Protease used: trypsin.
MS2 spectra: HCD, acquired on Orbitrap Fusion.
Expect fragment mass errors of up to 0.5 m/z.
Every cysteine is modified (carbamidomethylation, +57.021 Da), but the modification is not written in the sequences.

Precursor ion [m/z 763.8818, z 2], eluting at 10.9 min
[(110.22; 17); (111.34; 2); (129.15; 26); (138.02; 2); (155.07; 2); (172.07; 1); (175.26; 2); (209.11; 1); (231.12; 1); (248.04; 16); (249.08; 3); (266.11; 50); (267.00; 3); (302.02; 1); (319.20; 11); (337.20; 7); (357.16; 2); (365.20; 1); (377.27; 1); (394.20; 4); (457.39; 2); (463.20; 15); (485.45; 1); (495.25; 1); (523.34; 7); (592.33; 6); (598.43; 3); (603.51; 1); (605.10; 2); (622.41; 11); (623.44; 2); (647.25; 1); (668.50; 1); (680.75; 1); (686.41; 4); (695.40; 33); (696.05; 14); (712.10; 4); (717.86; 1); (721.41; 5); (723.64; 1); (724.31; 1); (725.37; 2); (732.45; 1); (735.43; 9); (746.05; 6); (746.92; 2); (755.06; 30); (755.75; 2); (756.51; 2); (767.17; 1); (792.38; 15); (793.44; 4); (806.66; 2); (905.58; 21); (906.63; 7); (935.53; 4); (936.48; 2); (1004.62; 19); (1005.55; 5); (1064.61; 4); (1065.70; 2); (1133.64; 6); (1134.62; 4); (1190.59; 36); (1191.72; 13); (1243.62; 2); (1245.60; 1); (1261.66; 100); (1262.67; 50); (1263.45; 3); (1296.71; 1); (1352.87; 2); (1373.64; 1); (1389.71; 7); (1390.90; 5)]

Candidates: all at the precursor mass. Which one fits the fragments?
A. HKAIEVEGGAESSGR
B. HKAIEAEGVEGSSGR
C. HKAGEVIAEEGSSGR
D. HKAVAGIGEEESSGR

It is C, HKAGEVIAEEGSSGR. Looking at matched b and y ions, we get 10 for A, 14 for B, 24 for C and 11 for D.

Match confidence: very strong, 99%
Annotated peaks:
175.26: y1
463.20: y5
592.33: y6
721.41: y7
792.38: y8
905.58: y9
1004.62: y10
1133.64: y11
1190.59: y12
1261.66: y13
1389.71: y14
695.40: y14++
266.11: b2
337.20: b3
394.20: b4
523.34: b5
622.41: b6
735.43: b7
935.53: b9
1064.61: b10
1243.62: y13-H2O
686.41: y14-H2O++
248.04: b2-H2O
319.20: y3 or b3-H2O
755.06: precursor-H2O++
623.44: b6 isotope
793.44: y8 isotope
906.63: y9 isotope
936.48: b9 isotope
1005.55: y10 isotope
1065.70: b10 isotope
1134.62: y11 isotope
1191.72: y12 isotope
1262.67: y13 isotope
1390.90: y14 isotope